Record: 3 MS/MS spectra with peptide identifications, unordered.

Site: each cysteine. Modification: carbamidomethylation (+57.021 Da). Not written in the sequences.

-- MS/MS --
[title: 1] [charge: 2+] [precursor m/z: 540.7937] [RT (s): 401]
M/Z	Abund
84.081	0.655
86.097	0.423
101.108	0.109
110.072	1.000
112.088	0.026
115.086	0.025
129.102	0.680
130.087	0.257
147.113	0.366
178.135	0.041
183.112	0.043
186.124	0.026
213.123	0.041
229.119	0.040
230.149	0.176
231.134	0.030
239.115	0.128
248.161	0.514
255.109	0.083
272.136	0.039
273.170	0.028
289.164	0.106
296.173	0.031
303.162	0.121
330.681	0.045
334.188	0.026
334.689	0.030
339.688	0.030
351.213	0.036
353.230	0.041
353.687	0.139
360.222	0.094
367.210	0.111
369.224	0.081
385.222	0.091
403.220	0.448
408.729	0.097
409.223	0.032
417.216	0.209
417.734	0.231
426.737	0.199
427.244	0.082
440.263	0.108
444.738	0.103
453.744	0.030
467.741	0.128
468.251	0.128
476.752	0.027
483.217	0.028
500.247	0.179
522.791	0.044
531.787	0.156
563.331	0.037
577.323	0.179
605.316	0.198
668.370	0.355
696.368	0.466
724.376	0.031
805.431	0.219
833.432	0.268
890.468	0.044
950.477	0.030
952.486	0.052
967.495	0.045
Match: IDDRPVHTK (prob. 0.99)
Precursor error: +0.5 ppm; From protein: Succinate dehydrogenase flavoprotein subunit (SAMN04488557_3287, A0A1I7NSN5); Neutral mass: 1079.573 Da
Peaks accounted for: 84.081 Imm-K-NH3, 86.097 Imm-L/I, 101.108 Imm-K, 110.072 Imm-H, 112.088 Imm-R-NH3, 129.102 y1-H2O, 130.087 y1-NH3, 147.113 y1, 229.119 b2, 230.149 y2-H2O, 231.134 y2-NH3, 239.115 HT internal, 248.161 y2, 272.136 DR internal, 334.188 PVH internal, 353.230 RPV internal, 360.222 y6-H2O(2+), 367.210 y3-H2O, 369.224 y6(2+), 385.222 y3, 417.216 b7(2+), 417.734 y7-H2O(2+), 426.737 y7(2+), 467.741 b8(2+), 483.217 b4-NH3, 500.247 b4, 531.787 precursor-H2O(2+), 563.331 y5-H2O, 668.370 a6, 696.368 b6, 805.431 a7, 833.432 b7, 950.477 y8-NH3, 967.495 y8

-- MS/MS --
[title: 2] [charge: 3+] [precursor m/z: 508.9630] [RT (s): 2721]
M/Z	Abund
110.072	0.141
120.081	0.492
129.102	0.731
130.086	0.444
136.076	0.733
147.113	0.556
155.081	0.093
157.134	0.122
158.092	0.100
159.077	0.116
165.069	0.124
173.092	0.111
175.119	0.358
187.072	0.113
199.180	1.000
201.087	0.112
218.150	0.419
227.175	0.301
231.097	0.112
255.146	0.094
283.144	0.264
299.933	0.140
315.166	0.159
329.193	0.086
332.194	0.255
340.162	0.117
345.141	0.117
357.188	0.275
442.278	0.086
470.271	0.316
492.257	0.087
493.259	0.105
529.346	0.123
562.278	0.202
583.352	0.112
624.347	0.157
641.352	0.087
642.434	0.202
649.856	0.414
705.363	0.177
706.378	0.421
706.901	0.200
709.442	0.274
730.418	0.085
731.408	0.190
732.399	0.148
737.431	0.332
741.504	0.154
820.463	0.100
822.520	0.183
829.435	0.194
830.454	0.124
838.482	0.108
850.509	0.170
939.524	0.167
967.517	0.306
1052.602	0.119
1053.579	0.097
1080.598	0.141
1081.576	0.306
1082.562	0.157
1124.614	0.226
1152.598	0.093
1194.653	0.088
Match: ILAERLPGITENAK (prob. 0.99)
Precursor error: +0.0 ppm; From protein: Succinate dehydrogenase flavoprotein subunit (SAMN04488557_3287, A0A1I7NSN5); Neutral mass: 1523.867 Da
Peaks accounted for: 129.102 y1-H2O, 130.086 y1-NH3, 147.113 y1, 199.180 a2, 218.150 y2, 227.175 b2, 315.166 y3-NH3, 332.194 y3, 345.141 TEN internal, 357.188 AER internal, 470.271 LAER internal, 562.278 y5, 583.352 b5, 641.352 y12-NH3(2+), 649.856 y12(2+), 732.399 y7, 822.520 a8, 829.435 y8, 850.509 b8, 1080.598 y10-H2O

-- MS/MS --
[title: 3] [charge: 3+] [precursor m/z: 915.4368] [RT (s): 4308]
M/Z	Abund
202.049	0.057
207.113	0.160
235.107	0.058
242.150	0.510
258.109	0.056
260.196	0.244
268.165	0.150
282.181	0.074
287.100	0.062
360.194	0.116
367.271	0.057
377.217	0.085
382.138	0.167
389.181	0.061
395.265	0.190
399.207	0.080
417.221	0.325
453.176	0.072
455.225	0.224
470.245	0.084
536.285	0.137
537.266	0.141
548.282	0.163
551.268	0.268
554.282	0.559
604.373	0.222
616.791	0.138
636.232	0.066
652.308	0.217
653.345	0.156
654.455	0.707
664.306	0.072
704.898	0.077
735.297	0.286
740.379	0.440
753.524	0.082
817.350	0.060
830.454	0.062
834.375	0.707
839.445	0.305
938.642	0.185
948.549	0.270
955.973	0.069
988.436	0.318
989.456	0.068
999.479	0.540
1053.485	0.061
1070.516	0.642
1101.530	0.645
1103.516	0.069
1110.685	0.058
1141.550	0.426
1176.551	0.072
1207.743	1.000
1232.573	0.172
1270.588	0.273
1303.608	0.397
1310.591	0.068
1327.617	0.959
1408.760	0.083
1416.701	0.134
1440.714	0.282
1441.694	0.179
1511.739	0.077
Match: DGNPDHVVPGLMAIGEAACVSVHGANR as its M+1 isotope (prob. 0.90)
Neutral mass: 2743.289 Da (M+1 peak)
Peaks accounted for: 242.150 AIG internal, 258.109 GEA internal, 268.165 PGL internal, 287.100 b3, 360.194 y3, 399.207 y4-H2O, 417.221 y4, 470.245 PGLMA internal, 548.282 PDHVV internal, 551.268 b11(2+), 554.282 y5, 616.791 b12(2+), 636.232 b6, 652.308 b13(2+), 653.345 y6, 664.306 y13(2+), 735.297 b7, 740.379 y7, 817.350 b8-NH3, 834.375 b8, 839.445 y8, 988.436 b10, 999.479 y9, 1053.485 y10-NH3, 1070.516 y10, 1101.530 b11, 1141.550 y11, 1232.573 b12, 1270.588 y12, 1303.608 b13, 1310.591 y13-NH3, 1327.617 y13, 1416.701 b14, 1440.714 y14, 1511.739 y15

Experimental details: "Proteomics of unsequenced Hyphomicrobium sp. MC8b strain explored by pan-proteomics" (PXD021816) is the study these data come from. Sampled organism(s): Hyphomicrobium sp. MC8b. Protease used: trypsin. Spectrometer: Q Exactive HF.